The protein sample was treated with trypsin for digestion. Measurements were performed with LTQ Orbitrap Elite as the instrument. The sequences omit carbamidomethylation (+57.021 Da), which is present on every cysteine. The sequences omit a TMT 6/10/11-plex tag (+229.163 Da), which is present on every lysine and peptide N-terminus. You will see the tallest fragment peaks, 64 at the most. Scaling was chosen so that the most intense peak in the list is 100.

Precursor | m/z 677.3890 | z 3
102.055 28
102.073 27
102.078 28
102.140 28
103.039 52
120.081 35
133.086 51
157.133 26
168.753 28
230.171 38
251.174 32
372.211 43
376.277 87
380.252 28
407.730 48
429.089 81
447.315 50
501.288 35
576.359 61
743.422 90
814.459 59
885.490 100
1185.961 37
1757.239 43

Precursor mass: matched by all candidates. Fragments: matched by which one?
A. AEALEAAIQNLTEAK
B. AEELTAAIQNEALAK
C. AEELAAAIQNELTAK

A

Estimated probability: 99%
Fragment annotation: 102.055 imm E | 230.171 intact tag | 376.277 y1 | 447.315 y2 | 501.288 b3 | 576.359 y3 | 743.422 b5 | 814.459 b6 | 885.490 b7